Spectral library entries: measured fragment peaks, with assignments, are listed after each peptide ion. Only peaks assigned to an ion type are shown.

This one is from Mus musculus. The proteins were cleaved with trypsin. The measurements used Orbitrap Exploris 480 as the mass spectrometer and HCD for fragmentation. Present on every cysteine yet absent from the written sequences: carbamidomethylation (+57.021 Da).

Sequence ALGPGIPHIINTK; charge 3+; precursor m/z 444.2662
110.071 46 immonium H
129.102 144 y1-H2O
130.086 60 y1-NH3
147.112 148 y1
157.134 999 a2
185.129 295 b2
212.103 342 int. GPG
242.149 62 b3
248.162 45 y2
268.167 66 int. LGP
325.186 130 int. LGPG
348.202 60 int. IPH
362.205 54 y3
363.886 113 y10+++
364.220 126 y10+++ isotope
411.746 361 y7++
475.289 82 y4
496.799 49 y9++
545.329 120 y10++
573.832 210 y11++
588.373 131 y5
725.436 66 y6
804.474 42 y7-H2O
805.462 50 y7-NH3
822.484 954 y7
How sure: high

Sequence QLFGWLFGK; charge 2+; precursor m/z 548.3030
120.081 999 immonium F
129.102 188 y1-H2O
130.086 69 y1-NH3
147.113 204 y1
159.092 205 immonium W
186.124 65 y2-H2O
204.134 491 y2
214.155 448 a2
224.139 184 b2-H2O
242.150 146 b2
244.110 68 int. GW
333.190 58 y3-H2O
351.203 537 y3
372.193 144 b3-NH3
391.176 192 int. FGW
427.734 61 y7++
428.230 70 b4-H2O
429.213 63 b4-NH3
464.286 302 y4
504.265 69 int. LFGW
539.297 595 p-H2O++
614.310 106 b5-H2O
650.365 152 y5
707.388 427 y6
727.395 146 b6-H2O
854.458 526 y7
874.466 71 b7-H2O
How sure: high

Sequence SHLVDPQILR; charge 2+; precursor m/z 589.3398
110.072 150 immonium H
175.119 125 y1
197.104 97 a2
207.088 41 b2-H2O
225.099 999 b2
251.151 33 int. HL
320.173 42 b3-H2O
338.183 398 b3
437.255 67 b4
545.821 83 y9++
552.279 117 b5
626.400 865 y5
741.426 178 y6
840.497 383 y7
953.581 566 y8
How sure: high

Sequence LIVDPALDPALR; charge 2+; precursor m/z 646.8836
141.102 27 int. PA-CO
169.098 67 int. PA
175.119 80 y1
187.109 28 int. VD-CO
199.181 801 a2
215.104 29 int. VD
227.176 628 b2
284.124 41 int. DPA
326.246 42 b3
328.186 50 int. IVD
397.210 61 int. DPAL
426.751 425 y8++
441.273 94 b4
456.293 495 y4
484.267 39 y9++
571.320 108 y5
684.405 87 y6
755.444 107 y7
852.495 999 y8
967.523 395 y9
1066.594 405 y10
How sure: high

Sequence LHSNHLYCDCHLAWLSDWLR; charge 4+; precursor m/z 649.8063
110.071 567 immonium H
136.076 999 immonium Y
159.092 692 immonium W
175.120 198 y1
251.150 276 b2
295.147 154 b5++
474.283 200 y3
479.866 268 b11+++
589.294 270 b5
676.341 606 y5
789.428 375 y6
811.359 210 b13++
947.918 207 y14++
975.502 376 y7
1046.541 490 y8
How sure: high